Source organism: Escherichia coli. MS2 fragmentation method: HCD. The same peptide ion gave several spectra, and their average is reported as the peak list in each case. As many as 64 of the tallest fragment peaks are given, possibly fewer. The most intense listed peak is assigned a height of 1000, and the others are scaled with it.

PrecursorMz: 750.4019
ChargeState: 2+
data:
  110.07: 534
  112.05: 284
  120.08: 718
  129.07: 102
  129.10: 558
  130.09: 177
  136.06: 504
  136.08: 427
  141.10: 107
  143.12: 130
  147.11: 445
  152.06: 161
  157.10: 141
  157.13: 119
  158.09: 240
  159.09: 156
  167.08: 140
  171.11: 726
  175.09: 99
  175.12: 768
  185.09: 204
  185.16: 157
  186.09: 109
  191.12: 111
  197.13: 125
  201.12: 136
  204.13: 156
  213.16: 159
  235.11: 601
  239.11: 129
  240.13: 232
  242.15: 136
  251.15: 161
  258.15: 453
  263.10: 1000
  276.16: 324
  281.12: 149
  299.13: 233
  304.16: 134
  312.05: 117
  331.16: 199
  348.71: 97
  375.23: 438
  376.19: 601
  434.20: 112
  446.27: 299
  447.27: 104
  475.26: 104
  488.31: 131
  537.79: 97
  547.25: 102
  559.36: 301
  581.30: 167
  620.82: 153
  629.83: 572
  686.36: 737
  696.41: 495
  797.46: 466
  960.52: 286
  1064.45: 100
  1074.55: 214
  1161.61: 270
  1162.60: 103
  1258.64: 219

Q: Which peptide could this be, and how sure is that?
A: LGAPSNYTHLALSR - almost certain, 99%

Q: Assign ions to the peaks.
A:
110.07	H immonium
136.08	Y immonium
143.12	a2
158.09	y1-NH3
171.11	b2
175.12	y1
242.15	b3
281.12	internal PSN-H2O
299.13	internal PSN
375.23	y3
446.27	y4
537.79	y9^2
559.36	y5
581.30	y10^2
620.82	y11-H2O^2
629.83	y11^2
696.41	y6
797.46	y7
960.52	y8
1074.55	y9
1161.61	y10
1162.60	y10 isotope
1258.64	y11